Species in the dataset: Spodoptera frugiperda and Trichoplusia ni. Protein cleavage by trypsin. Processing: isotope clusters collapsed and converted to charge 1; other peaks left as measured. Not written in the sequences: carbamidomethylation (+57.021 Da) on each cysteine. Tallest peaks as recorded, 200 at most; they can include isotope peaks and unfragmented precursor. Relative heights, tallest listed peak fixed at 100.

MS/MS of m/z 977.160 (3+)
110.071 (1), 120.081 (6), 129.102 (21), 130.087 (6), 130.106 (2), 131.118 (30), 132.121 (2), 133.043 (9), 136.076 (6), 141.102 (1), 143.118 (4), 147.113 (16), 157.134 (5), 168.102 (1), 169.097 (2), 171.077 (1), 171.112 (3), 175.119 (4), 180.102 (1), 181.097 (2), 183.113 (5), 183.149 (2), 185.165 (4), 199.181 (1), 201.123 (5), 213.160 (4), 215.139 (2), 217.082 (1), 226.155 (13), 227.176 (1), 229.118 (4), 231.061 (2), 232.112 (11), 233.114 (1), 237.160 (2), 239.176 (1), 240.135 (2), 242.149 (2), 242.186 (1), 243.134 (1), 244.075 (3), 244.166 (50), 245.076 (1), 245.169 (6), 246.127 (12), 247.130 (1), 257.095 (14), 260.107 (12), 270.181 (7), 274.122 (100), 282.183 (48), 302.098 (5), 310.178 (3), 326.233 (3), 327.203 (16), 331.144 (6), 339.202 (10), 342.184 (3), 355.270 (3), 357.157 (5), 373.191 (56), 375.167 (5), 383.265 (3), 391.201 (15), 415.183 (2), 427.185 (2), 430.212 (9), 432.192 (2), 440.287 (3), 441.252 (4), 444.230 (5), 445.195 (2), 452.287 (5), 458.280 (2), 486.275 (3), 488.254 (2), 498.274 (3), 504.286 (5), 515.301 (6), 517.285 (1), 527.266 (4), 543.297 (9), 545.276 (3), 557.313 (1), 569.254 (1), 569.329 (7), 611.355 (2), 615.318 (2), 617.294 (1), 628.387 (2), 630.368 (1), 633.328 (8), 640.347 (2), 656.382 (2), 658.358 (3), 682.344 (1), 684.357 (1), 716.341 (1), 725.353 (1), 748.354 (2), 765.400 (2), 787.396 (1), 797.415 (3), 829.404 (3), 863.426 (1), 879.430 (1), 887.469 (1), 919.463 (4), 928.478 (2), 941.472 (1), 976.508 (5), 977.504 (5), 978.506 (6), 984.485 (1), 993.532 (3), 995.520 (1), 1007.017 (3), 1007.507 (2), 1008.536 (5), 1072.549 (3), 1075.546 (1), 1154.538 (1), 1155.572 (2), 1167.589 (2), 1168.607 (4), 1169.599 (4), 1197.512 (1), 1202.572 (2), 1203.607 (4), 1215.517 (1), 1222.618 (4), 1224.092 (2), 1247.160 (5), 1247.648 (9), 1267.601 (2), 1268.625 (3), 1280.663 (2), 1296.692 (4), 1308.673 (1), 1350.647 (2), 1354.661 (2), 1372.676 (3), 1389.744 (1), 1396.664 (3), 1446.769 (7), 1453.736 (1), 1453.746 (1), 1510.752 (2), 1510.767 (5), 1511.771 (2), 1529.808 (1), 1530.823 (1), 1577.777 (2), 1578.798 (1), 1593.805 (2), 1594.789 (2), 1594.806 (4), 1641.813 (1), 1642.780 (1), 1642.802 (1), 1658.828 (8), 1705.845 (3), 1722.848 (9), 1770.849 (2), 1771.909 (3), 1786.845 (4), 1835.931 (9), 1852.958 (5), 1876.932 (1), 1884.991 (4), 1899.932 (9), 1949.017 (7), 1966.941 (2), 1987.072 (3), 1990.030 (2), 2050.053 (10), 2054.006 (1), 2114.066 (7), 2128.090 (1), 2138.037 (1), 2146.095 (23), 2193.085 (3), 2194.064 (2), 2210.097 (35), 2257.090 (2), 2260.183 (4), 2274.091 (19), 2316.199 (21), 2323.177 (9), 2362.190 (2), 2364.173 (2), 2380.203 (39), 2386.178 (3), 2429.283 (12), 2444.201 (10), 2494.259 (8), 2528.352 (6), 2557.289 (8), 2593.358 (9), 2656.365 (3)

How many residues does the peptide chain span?
Peptide length = 25 residues.

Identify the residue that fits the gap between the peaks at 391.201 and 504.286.
It works out to 113.085, which fits leucine or isoleucine (L/I) (residue mass 113.084).

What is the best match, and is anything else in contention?
LCVLGICTLLEM[Oxidation]GPQRPNLDEIM[Oxidation]PK - 99%

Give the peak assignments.
b(2) 274.122, b(3) 373.191, y(2) 244.166, y(21)-CH4SO 2380.203, y(19)-CH4SO 2210.097, y(1)-H2O 129.102, y(19) 2274.091, y(1) 147.113, y(3)-CH4SO 327.203, y(3) 391.201, y(2)-H2O 226.155, a(2) 246.127, y(18)-CH4SO 2050.053, y(21) 2444.201, y(15)-CH4SO 1722.848, internal-CVLG 430.212, y(16) 1899.932, b(5) 543.297, y(16)-CH4SO 1835.931, y(20)-CH4SO 2323.177, imm. C(cam) 133.043, y(5) 633.328, y(22) 2557.289, y(17)-CH4SO 1949.017, internal-VLG 270.181, y(18) 2114.066, y(13)-CH4SO 1446.769, y(5)-CH4SO 569.329, internal-GIC 331.144, y(2) isotope 245.169, y(1)-NH3 130.087, a(5) 515.301, y(9)-CH4SO 1008.536, internal-ICT 375.167, internal-ICT-H2O 357.157, y(4) 504.286, y(13) 1510.767, internal-LGIC 444.230, y(15) 1786.845, y(14) 2+ 829.404, b(4) 486.275, y(17) 2+ 1007.017, y(23) 2656.365, internal-VLGI 383.265, y(4)-CH4SO 440.287, a(6) 628.387, y(13) isotope 1511.771, b(21)-CH4SO 2362.190, y(5)-H2O 615.318, y(6) 748.354, a(4) 458.280, internal-GICT 432.192, internal-ICTL 488.254, y(1)-H2O isotope 130.106, y(14)-CH4SO 1593.805, b(6) 656.382, a(2) isotope 247.130, y(12) 1453.746, y(12)-CH4SO 1389.744, internal-PNLDE 569.254, y(6)-CH4SO 684.357, y(16)-H2O 2+ 941.472, internal-PNLDEI 682.344

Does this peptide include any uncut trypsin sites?
Zero.

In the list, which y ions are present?
y1, y2, y3, y4, y5, y6, y12, y13, y14, y15, y16, y17, y18, y19, y21, y22 and y23.